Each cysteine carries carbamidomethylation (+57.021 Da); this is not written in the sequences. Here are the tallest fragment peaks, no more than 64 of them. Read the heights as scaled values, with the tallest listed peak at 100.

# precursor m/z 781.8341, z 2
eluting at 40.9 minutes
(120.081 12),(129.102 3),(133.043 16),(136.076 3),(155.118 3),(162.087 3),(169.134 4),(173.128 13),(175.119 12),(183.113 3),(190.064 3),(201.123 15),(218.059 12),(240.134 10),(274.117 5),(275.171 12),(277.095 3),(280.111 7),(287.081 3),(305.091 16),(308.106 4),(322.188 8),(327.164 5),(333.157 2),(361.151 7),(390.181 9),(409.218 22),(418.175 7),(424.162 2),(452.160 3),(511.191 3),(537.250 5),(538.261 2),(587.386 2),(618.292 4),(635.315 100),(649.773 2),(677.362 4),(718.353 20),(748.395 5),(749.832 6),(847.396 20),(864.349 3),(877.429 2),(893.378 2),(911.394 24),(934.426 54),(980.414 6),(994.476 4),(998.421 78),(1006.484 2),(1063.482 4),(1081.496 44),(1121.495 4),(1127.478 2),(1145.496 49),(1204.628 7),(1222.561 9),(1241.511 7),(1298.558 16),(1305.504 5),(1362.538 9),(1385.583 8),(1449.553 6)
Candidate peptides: {"LSGCFSEM(+15.99)PESFR": "near certain"}
Modifications: oxidation on M8
Calculated mass: 1561.6541 Da
Error: -0.3 ppm
Matched intensity: 82%
Bonds covered: 10 of 12
Protein's organism: Sordaria macrospora
Observed mass: 1561.654 Da
Order not fixed by the main ion series: L1-S2, E7-M8
Annotated peaks: 120.08 is immonium F | 133.04 is immonium C(cam) | 173.13 is a2 | 175.12 is y1 | 183.11 is b2-H2O | 190.06 is GC-CO internal | 201.12 is b2 | 218.06 is GC internal | 240.13 is b3-H2O | 280.11 is CF-CO internal | 287.08 is SGC-H2O internal | 305.09 is SGC internal | 308.11 is CF internal | 322.19 is y2 | 390.18 is a4 | 409.22 is y3 | 418.18 is b4 | 452.16 is SGCF internal | 538.26 is y4 | 618.29 is y5-NH3 | 635.32 is y5 | 718.35 is y6-CH4SO | 749.83 is parent-CH4SO++ | 847.40 is y7-CH4SO | 864.35 is b8-CH4SO | 893.38 is y7-H2O | 911.39 is y7 | 934.43 is y8-CH4SO | 980.41 is y8-H2O | 998.42 is y8 | 1081.50 is y9-CH4SO | 1127.48 is y9-H2O | 1145.50 is y9 | 1305.50 is y10 | 1362.54 is y11 | 1385.58 is y12-CH4SO

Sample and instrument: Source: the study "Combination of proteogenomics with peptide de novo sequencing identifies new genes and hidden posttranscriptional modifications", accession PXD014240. Organism of origin: Sordaria macrospora. Recorded for this sample: strain: R19027 (wild type); genotype: wild type; genome: PRJNA391581; material: mycelium; time: 7 days; medium: BMM liquid medium; method: trypsin digestion, pH 8. Proteins were subjected to digestion with trypsin.